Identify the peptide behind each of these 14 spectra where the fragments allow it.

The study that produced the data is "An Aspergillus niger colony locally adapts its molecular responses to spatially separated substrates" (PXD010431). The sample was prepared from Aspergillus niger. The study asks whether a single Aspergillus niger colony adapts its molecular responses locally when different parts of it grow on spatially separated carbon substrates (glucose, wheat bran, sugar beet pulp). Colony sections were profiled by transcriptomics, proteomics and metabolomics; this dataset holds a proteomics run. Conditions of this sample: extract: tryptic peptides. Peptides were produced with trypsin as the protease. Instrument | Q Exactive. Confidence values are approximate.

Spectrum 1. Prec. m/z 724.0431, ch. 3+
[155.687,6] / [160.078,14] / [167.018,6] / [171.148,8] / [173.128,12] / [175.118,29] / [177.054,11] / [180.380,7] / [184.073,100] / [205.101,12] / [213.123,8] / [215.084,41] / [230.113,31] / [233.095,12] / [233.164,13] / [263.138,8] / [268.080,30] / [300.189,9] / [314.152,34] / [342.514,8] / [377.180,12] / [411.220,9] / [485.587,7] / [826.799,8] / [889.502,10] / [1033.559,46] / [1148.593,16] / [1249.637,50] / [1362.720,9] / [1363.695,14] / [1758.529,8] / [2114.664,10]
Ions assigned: 175.118 (y1 +R) | 889.502 (y8) | 1033.559 (y10 +GS) | 1148.593 (y11 +D) | 1249.637 (y12 +T) | 1362.720 (y13 +I) | 233.095 (b2 +MT) | 215.084 (b2-H2O) | 314.152 (b3-H2O) | 205.101 (a2) | 230.113 (int(TQ)) | 300.189 (int(TVV)) | 377.180 (int(TQF))
Proposed peptide: MTVVTQFITDGSGSLSEIKR as its M+1 isotope
Reliability: 85%
Share of listed intensity explained: 52%; Cleavages seen: 7 of 19; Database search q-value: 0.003; Stretches of unproven order: M1-T2, V3-F7, G11-S12, G13-K19

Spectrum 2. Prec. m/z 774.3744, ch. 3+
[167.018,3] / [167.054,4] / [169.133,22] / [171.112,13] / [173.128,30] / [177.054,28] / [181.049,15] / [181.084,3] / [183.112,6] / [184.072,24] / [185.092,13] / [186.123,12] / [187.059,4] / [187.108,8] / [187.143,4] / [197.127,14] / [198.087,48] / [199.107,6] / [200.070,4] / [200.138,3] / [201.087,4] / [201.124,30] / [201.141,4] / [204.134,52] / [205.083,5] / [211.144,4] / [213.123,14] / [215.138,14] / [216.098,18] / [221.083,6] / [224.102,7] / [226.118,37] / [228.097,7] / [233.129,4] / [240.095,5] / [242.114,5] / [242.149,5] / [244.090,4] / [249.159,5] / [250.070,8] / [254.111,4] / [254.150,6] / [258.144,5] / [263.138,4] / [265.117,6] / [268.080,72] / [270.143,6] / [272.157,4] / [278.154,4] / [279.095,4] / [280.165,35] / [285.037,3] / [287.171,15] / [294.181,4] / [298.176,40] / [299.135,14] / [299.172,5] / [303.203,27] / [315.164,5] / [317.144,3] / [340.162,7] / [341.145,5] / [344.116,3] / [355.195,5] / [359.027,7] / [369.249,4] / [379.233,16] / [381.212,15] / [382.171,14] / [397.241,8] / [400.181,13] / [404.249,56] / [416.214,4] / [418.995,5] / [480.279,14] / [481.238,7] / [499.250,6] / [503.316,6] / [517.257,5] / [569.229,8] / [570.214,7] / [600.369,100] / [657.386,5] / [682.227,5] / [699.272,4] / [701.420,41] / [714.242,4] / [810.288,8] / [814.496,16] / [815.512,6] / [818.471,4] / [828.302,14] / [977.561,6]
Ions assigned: 204.134 (y2 +GK) | 303.203 (y3 +V) | 404.249 (y4 +T) | 503.316 (y5 +V) | 600.369 (y6 +P) | 701.420 (y7 +T) | 814.496 (y8 +L) | 977.561 (y9 +Y) | 216.098 (b3 +GSA) | 315.164 (b4 +V) | 416.214 (b5 +T) | 517.257 (b6 +T) | 186.123 (y2-H2O) | 187.108 (y2-NH3) | 480.279 (y9-H2O 2+) | 198.087 (b3-H2O) | 499.250 (b6-H2O) | 287.171 (a4) | 254.150 (int(AVT-H2O)) | 258.144 (int(SAV)) | 272.157 (int(AVT)) | 280.165 (int(TPV-H2O)) | 298.176 (int(TPV)) | 340.162 (int(PQN)) | 397.241 (int(PVTV)) | 570.214 (int(PQNN(deam)D))
Proposed peptide: GSAVTTPQNN(deam)DEEYLTPVTVGK
Reliability: 40%
Lower-ranked matches: GSAVTTPQN(deam)NDEEYLTPVTVGK - 35%; GSAVTTPQ(deam)NNDEEYLTPVTVGK - 10%; GSAVTTPQNNDEEYLTPVTVGK as its M+1 isotope - 5%
The 1 Da shift has two readings: isotope or deamidation.

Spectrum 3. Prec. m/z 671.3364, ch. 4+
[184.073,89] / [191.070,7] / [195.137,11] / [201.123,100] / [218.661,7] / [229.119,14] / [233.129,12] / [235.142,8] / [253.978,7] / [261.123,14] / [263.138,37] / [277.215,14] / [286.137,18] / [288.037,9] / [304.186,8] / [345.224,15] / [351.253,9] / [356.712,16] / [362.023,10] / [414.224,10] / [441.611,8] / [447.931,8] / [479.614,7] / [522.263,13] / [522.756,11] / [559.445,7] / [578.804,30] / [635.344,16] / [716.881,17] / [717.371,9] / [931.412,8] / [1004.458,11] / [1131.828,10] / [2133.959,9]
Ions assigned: 345.224 (y3 +GLR) | 356.712 (y6 2+ +RPN) | 414.224 (y7 2+ +D) | 522.263 (y9 2+ +SE) | 578.804 (y10 2+ +L) | 635.344 (y11 2+ +L) | 716.881 (y12 2+ +Y) | 229.119 (b2 +DI) | 286.137 (b3 +G) | 201.123 (a2)
Proposed peptide: DIGLFKDDDGTAYLLSEDRPNGLR as its M+2 isotope
Reliability: 90%
Share of listed intensity explained: 43%; Cleavages seen: 9 of 23; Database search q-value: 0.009; Stretches of unproven order: D1-I2, L4-A12, S16-E17, R19-N21, G22-R24

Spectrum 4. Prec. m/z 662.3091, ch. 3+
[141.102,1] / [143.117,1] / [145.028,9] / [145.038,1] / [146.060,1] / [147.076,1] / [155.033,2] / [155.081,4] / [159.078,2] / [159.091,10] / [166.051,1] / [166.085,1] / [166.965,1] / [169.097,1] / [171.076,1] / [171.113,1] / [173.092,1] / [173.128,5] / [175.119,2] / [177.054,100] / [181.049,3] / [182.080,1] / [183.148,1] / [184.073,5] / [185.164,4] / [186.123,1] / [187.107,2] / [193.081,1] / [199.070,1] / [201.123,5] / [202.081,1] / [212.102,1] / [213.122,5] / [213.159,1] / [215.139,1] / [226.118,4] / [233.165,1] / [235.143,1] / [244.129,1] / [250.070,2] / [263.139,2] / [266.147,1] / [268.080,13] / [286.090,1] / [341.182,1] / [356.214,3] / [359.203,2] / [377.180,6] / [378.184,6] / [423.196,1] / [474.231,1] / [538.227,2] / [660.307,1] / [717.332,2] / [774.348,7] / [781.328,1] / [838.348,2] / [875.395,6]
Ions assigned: 175.119 (y1 +R) | 423.196 (y3 +M(ox)T) | 212.102 (y3 2+) | 538.227 (y4 +D) | 781.328 (y6 +GW) | 838.348 (y7 +G) | 186.123 (b2 +GK) | 359.203 (y3-CH4SO) | 474.231 (y4-CH4SO) | 660.307 (y5-CH4SO) | 717.332 (y6-CH4SO) | 774.348 (y7-CH4SO) | 875.395 (y8-CH4SO) | 169.097 (b2-NH3) | 378.184 (b8-NH3 2+) | 159.091 (W immonium)
Proposed peptide: GKNSATVNSWTGGWDM(ox)TR as its M+1 isotope
Reliability: 45%

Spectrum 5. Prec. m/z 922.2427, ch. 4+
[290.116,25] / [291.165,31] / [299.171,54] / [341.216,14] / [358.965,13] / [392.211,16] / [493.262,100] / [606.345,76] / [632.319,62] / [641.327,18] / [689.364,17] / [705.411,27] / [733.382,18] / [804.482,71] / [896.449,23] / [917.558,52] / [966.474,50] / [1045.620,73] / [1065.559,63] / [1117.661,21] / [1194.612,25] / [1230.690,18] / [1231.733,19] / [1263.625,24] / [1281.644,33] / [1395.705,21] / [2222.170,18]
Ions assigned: 291.165 (y3 +SGK) | 392.211 (y4 +T) | 493.262 (y5 +T) | 606.345 (y6 +L) | 705.411 (y7 +V) | 804.482 (y8 +V) | 917.558 (y9 +I) | 1045.620 (y11 +GA) | 1230.690 (y13 +NA) | 299.171 (b3 +NLA) | 1065.559 (b10) | 1194.612 (b11 +E) | 1281.644 (b12 +S) | 641.327 (b12 2+) | 733.382 (b14 2+ +IA) | 1263.625 (b12-H2O) | 632.319 (b12-H2O 2+) | 689.364 (b13-NH3 2+) | 290.116 (int(AM(ox)A)) | 341.216 (int(GAIV))
Proposed peptide: NLAPRPTDTVESIAM(ox)AAVSASLELNAGAIVVLTTSGK as its M+2 isotope
Reliability: 85%
Share of listed intensity explained: 83%; Cleavages seen: 14 of 36; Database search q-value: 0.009; Stretches of unproven order: N1-A3, P4-V10, I13-A14, M15-L24, N25-A26, G27-A28, S35-K37

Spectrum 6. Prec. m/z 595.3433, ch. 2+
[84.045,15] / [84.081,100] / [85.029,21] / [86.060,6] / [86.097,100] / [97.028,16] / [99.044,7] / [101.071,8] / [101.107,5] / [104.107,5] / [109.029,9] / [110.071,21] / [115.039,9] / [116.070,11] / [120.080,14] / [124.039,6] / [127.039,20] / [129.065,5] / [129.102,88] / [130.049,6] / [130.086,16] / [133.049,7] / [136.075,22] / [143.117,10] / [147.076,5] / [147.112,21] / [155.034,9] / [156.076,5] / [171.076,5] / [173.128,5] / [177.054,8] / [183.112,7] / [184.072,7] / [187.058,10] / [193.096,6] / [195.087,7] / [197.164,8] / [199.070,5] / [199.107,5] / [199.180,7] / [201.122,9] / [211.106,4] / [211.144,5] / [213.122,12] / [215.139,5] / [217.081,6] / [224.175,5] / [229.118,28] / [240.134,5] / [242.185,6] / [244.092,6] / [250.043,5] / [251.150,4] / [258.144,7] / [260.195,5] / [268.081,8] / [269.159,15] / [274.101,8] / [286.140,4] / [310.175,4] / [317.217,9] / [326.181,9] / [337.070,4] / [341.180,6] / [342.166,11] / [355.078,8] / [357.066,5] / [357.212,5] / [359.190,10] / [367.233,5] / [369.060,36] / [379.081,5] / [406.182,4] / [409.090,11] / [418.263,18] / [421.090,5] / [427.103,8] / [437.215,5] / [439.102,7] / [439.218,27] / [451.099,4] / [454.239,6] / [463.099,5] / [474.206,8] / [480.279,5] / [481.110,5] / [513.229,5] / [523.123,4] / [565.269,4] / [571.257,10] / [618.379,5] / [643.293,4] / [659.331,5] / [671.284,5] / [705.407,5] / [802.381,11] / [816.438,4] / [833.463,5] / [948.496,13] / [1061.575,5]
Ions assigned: 147.112 (y1 +K) | 260.195 (y2 +L) | 317.217 (y3 +G) | 418.263 (y4 +T) | 618.379 (y6 +SI) | 705.407 (y7 +S) | 833.463 (y8 +Q) | 948.496 (y9 +D) | 1061.575 (y10 +L) | 242.185 (b2 +KL) | 357.212 (b3 +D) | 659.331 (b6 +QSS) | 129.102 (y1-H2O) | 130.086 (y1-NH3) | 816.438 (y8-NH3) | 224.175 (b2-H2O) | 101.107 (a1) | 359.190 (int(SITG)) | 84.045 (Q-NH3 immonium) | 84.081 (K-NH3 immonium) | 86.097 (L/I immonium) | 101.071 (Q immonium)
Proposed peptide: KLDQSSITGLK
Reliability: 99%
Share of listed intensity explained: 41%; Cleavages seen: 10 of 10; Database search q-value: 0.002; Specificity: one end was not made by the enzyme; Stretches of unproven order: none

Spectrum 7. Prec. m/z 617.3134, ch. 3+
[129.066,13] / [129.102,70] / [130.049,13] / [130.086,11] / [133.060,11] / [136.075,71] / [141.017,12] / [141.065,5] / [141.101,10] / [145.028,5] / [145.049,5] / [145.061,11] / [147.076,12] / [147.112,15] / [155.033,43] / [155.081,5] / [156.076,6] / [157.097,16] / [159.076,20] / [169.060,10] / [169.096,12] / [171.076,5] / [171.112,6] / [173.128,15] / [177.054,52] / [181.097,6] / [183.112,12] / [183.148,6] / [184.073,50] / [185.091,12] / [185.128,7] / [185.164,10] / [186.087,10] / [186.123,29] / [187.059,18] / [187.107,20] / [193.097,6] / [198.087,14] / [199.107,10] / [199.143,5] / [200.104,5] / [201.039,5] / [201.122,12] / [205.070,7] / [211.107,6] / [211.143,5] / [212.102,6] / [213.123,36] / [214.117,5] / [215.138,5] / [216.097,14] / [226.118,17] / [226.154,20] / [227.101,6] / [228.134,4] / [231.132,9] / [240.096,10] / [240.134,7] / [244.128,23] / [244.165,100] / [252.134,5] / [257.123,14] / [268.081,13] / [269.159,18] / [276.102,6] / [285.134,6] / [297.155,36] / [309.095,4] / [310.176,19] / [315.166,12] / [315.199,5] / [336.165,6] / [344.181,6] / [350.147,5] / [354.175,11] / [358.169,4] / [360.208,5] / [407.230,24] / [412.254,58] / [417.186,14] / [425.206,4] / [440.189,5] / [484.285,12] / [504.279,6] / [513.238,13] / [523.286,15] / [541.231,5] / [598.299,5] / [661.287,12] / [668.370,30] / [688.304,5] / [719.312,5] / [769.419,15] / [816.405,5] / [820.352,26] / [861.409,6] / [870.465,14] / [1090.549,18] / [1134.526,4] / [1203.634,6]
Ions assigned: 147.112 (y1 +K) | 244.165 (y2 +P) | 315.199 (y3 +A) | 412.254 (y4 +P) | 668.370 (y7 +GAQ) | 769.419 (y8 +T) | 870.465 (y9 +T) | 1090.549 (y11 +GY) | 1203.634 (y12 +I) | 145.061 (b2 +SG) | 276.102 (b3 +M) | 816.405 (b9) | 129.102 (y1-H2O) | 130.086 (y1-NH3) | 226.154 (y2-H2O) | 523.286 (y5-NH3) | 257.123 (int(GAQ)) | 297.155 (int(AQP)) | 354.175 (int(GAQP)) | 358.169 (int(TGAQ)) | 136.075 (Y immonium)
Proposed peptide: SGMGQGKIGYTTGAQPAPK as its M+1 isotope
Reliability: 99%
Share of listed intensity explained: 37%; Cleavages seen: 12 of 18; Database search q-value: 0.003; Stretches of unproven order: S1-G2, G4-K7, G13-Q15

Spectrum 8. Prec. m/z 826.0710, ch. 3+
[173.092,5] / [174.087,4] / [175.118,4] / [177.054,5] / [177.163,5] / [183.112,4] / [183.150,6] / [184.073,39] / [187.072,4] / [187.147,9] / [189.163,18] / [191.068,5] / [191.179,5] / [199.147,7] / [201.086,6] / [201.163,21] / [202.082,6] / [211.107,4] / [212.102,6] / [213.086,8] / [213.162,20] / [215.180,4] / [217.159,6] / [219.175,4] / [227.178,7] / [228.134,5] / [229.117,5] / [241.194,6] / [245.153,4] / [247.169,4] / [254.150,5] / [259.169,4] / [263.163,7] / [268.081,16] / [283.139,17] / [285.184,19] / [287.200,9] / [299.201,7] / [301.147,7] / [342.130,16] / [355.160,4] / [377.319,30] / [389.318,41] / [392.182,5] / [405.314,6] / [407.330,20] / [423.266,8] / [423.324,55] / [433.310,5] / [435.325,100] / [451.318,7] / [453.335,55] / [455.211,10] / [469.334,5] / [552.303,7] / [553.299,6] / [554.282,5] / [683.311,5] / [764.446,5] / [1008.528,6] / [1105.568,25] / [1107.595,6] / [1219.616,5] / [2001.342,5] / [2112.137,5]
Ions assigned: 423.266 (y3 +YIK) | 552.303 (y4 +E) | 764.446 (y6 +LV) | 1008.528 (y8 +DE) | 1105.568 (y9 +P) | 553.299 (y9 2+) | 1219.616 (y10 +N) | 202.082 (b2 +NS) | 301.147 (b3 +V) | 184.073 (b2-H2O) | 283.139 (b3-H2O) | 174.087 (a2)
Proposed peptide: NSVEGAEADAGVGVNPDELVEYIK as its M+1 isotope
Reliability: 90%
Share of listed intensity explained: 17%; Cleavages seen: 8 of 23; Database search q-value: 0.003; Stretches of unproven order: N1-S2, E4-V14, D17-E18, L19-V20, Y22-K24

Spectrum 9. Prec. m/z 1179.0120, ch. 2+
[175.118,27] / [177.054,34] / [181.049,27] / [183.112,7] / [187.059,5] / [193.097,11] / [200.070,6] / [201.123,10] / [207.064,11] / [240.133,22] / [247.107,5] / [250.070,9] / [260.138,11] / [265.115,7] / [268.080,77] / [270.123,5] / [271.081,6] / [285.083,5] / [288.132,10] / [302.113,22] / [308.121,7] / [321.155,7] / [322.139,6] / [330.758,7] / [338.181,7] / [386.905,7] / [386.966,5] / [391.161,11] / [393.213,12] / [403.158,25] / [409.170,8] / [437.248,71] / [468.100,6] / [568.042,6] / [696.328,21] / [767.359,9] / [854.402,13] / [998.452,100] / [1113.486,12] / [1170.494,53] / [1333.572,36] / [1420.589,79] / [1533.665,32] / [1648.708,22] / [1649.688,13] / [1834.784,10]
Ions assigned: 175.118 (y1 +R) | 338.181 (y2 +Y) | 437.248 (y3 +V) | 696.328 (y6 +SGD) | 767.359 (y7 +A) | 854.402 (y8 +S) | 998.452 (y10 +GS) | 1113.486 (y11 +D) | 1170.494 (y12 +G) | 1333.572 (y13 +Y) | 1420.589 (y14 +S) | 1533.665 (y15 +I) | 1648.708 (y16 +D) | 1834.784 (y17 +W) | 201.123 (b2 +LS) | 321.155 (y2-NH3) | 183.112 (b2-H2O) | 240.133 (b3-H2O) | 247.107 (int(YT-H2O)) | 260.138 (int(TW-CO)) | 265.115 (int(YT)) | 270.123 (int(TW-H2O)) | 288.132 (int(TW)) | 302.113 (int(WD)) | 308.121 (int(SGY)) | 322.139 (int(GYT)) | 403.158 (int(TWD)) | 409.170 (int(SGYT))
Proposed peptide: LSGYTWDISYGDGSSASGDVYR as its M+1 isotope
Reliability: 99%
Share of listed intensity explained: 71%; Cleavages seen: 15 of 21; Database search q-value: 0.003; Stretches of unproven order: L1-S2, G3-T5, G13-S14, S17-D19

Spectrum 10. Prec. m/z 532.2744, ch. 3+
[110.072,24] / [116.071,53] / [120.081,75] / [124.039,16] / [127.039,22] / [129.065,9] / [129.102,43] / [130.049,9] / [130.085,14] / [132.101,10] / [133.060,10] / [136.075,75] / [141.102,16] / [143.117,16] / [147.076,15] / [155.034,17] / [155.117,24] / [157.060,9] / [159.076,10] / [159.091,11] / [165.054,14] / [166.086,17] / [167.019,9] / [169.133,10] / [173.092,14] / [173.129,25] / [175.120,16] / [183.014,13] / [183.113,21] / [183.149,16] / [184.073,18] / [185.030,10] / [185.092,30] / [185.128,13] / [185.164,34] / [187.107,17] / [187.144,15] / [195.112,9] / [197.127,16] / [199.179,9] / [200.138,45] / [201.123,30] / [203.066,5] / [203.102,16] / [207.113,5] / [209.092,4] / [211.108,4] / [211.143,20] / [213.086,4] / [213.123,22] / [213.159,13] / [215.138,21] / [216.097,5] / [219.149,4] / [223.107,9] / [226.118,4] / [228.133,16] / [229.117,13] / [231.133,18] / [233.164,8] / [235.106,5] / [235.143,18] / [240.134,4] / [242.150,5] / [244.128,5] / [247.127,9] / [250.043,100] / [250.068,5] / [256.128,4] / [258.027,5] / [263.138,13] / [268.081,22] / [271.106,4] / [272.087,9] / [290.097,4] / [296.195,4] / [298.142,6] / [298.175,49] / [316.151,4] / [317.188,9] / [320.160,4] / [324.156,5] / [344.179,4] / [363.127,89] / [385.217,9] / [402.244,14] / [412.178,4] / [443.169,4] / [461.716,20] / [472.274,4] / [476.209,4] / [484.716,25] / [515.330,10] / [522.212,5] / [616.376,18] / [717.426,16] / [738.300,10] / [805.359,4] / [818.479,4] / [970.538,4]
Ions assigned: 175.120 (y1 +R) | 402.244 (y3 +QV) | 515.330 (y4 +I) | 616.376 (y5 +T) | 717.426 (y6 +T) | 818.479 (y7 +T) | 228.133 (b2 +NI) | 385.217 (y3-NH3) | 211.108 (b2-NH3) | 298.142 (b3-NH3) | 200.138 (a2)
Proposed peptide: NISSDASTTTTIQVR as its M+1 isotope
Reliability: 85%
Share of listed intensity explained: 10%; Cleavages seen: 7 of 14; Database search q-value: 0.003; Stretches of unproven order: N1-I2, S3-T8, Q13-V14

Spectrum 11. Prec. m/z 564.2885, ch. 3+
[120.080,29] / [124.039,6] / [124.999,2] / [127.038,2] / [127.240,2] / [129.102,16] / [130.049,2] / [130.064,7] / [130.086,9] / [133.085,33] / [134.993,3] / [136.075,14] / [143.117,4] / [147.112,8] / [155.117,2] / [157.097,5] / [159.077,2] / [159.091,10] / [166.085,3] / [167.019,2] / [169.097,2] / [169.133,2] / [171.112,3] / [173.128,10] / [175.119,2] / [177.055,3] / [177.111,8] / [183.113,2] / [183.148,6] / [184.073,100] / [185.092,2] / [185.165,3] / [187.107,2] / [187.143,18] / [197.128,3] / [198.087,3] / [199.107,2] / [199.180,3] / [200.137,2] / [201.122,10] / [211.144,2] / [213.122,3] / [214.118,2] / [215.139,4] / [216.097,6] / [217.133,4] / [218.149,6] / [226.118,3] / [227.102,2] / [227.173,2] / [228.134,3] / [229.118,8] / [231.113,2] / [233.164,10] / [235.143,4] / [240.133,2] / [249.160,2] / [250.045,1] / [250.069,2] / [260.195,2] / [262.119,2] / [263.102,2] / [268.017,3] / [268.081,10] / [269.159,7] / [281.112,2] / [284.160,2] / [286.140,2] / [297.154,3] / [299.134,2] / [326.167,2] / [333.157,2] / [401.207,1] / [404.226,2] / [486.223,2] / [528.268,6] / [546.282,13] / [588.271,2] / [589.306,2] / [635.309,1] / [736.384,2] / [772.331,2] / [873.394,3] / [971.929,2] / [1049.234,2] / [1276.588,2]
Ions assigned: 147.112 (y1 +K) | 218.149 (y2 +A) | 404.226 (y3 +W) | 589.306 (y5 +NA) | 736.384 (y6 +F) | 1276.588 (y11) | 157.097 (b2 +VG) | 214.118 (b3 +G) | 130.086 (y1-NH3) | 200.137 (y2-H2O) | 201.122 (y2-NH3) | 297.154 (b4-H2O) | 129.102 (a2) | 198.087 (int(GGT-H2O)) | 216.097 (int(GGT)) | 333.157 (int(FNA)) | 120.080 (F immonium) | 159.091 (W immonium)
Proposed peptide: VGGTVTTSNHFNAWAK as its M+1 isotope
Reliability: 90%
Share of listed intensity explained: 24%; Cleavages seen: 8 of 15; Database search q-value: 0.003; Stretches of unproven order: V1-G2, T4-V5, T6-H10, N12-A13

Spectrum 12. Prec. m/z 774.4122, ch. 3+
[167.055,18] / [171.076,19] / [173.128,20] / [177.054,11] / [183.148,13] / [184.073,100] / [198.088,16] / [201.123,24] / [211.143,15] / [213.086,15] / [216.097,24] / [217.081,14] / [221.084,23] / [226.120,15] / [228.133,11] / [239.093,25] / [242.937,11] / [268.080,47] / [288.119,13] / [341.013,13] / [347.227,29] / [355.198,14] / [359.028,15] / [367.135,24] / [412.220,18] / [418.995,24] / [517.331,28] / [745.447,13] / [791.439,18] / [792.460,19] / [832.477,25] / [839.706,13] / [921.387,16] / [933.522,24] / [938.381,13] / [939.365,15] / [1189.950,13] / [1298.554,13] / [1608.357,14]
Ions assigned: 347.227 (y3 +SLK) | 517.331 (y5 +GI) | 745.447 (y7 +LD) | 832.477 (y8 +S) | 933.522 (y9 +T) | 226.120 (b3-H2O)
Proposed peptide: GVSEAGSVTITNTGLTSLDGISLK as its M+1 isotope
Reliability: 55%

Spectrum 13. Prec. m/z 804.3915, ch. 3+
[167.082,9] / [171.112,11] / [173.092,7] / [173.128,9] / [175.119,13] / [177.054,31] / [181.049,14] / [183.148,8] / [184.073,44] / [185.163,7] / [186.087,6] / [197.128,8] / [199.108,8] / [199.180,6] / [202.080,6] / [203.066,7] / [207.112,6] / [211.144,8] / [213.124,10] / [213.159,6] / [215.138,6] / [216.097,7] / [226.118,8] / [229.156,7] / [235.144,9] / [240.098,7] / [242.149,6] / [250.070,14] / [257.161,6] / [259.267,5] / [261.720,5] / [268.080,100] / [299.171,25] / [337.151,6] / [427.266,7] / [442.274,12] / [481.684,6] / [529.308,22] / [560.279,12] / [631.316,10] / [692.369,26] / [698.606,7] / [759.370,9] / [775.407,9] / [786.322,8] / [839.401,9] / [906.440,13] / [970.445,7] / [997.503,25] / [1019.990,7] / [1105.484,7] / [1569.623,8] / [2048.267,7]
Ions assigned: 175.119 (y1 +R) | 442.274 (y4 +PAV) | 529.308 (y5 +S) | 692.369 (y6 +Y) | 839.401 (y7 +M(ox)) | 970.445 (y8 +M) | 171.112 (b2 +GI) | 299.171 (b3 +Q) | 257.161 (y2-NH3) | 775.407 (y7-CH4SO)
Proposed peptide: GIQINDPSINSDSVMM(ox)YSPAVR as its M+1 isotope
Reliability: 75%
Lower-ranked matches: GIQIN(deam)DPSINSDSVMM(ox)YSPAVR - 5%
The 1 Da shift has two readings: isotope or deamidation.

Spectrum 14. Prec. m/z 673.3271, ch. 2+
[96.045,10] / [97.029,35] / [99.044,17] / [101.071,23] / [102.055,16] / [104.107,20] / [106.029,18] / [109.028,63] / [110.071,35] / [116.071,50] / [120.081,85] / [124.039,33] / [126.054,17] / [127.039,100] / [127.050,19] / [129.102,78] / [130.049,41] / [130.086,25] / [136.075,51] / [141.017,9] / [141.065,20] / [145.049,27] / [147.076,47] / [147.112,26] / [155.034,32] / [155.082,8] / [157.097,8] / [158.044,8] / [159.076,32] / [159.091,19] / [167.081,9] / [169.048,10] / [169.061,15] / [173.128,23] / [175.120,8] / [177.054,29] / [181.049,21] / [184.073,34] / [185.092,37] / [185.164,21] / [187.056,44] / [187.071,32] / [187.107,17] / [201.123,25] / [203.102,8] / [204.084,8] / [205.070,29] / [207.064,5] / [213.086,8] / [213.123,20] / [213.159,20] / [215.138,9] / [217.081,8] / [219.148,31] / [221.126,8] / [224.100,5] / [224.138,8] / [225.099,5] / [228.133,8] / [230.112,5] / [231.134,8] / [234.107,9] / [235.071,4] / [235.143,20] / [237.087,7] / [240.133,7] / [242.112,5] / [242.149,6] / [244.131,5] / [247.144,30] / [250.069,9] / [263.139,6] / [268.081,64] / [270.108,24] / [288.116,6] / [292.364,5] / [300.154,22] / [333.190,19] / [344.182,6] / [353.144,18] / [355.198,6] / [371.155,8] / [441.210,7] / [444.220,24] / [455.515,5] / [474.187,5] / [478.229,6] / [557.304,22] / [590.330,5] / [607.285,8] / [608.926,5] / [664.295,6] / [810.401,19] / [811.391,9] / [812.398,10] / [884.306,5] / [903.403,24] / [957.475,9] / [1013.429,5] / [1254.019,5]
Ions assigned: 147.112 (y1 +K) | 333.190 (y2 +W) | 590.330 (y4 +KE) | 810.401 (y6 +GY) | 957.475 (y7 +F) | 187.071 (b2 +GE) | 288.116 (b3 +T) | 129.102 (y1-H2O) | 130.086 (y1-NH3) | 444.220 (y3-H2O) | 169.061 (b2-H2O) | 270.108 (b3-H2O) | 371.155 (b4-H2O) | 159.076 (a2) | 478.229 (int(GYKE)) | 607.285 (int(YKEW)) | 102.055 (E immonium) | 120.081 (F immonium) | 136.075 (Y immonium) | 159.091 (W immonium)
Proposed peptide: GETTFGYKEWK
Reliability: 85%
Share of listed intensity explained: 26%; Cleavages seen: 7 of 10; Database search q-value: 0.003; Specificity: one end was not made by the enzyme; Stretches of unproven order: G1-E2, G6-Y7, K8-E9